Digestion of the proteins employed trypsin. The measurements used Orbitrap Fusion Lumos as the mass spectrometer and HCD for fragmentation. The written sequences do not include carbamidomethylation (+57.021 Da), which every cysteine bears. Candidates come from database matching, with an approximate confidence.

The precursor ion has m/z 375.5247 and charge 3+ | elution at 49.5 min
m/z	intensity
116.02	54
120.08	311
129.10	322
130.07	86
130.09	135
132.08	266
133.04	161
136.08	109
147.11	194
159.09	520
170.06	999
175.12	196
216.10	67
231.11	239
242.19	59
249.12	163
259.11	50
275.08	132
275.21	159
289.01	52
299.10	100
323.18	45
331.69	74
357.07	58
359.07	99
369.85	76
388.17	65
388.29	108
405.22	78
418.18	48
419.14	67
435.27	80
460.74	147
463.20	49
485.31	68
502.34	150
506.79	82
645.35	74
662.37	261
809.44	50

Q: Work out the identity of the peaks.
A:
y1 +K: 147.11
y2 +K: 275.21
y3 +L: 388.29
y4 +N: 502.34
y5 +C: 662.37
y5(2+): 331.69
y6 +F: 809.44
y6(2+): 405.22
b3 +WEF: 463.20
y1-H2O: 129.10
y1-NH3: 130.09
y4-NH3: 485.31
y5-NH3: 645.35
y5-NH3(2+): 323.18
y7-H2O(2+): 460.74
prec-NH3(3+): 369.85
int. LK: 242.19
int. CN: 275.08
int. CNL: 388.17
Imm-F: 120.08
Imm-C(cam): 133.04
Imm-W: 159.09

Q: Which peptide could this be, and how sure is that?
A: WEFCNLKK
Match confidence: very high, 99%